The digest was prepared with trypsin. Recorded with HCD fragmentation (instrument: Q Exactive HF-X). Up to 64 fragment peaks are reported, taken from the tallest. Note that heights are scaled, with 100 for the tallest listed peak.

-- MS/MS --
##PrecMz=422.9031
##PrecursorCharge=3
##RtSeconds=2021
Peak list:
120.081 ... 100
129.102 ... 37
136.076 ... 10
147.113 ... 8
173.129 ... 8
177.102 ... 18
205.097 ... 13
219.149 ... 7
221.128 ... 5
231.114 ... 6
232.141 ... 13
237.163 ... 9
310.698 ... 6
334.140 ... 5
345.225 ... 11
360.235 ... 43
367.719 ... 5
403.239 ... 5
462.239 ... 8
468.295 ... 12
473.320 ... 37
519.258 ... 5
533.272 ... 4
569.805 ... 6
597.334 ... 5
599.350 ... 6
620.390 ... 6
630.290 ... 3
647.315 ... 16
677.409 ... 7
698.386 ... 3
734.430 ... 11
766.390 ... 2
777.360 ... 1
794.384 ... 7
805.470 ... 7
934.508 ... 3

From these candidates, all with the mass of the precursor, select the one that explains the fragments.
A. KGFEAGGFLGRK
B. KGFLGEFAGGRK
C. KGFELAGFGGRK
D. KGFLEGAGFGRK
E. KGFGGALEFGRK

A - KGFEAGGFLGRK.

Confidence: 0.99
Peaks accounted for:
ion	m/z
y1	147.113
y3	360.235
y4	473.320
y4 2+	237.163
y5	620.390
y5 2+	310.698
y6	677.409
y7	734.430
y7 2+	367.719
y8	805.470
y8 2+	403.239
y9	934.508
y11 2+	569.805
b4	462.239
b5	533.272
b7	647.315
b8	794.384
y1-H2O	129.102
b7-NH3	630.290
b8-NH3	777.360
a8	766.390
internal GF-CO	177.102
internal GF	205.097
internal GFE	334.140
immonium F	120.081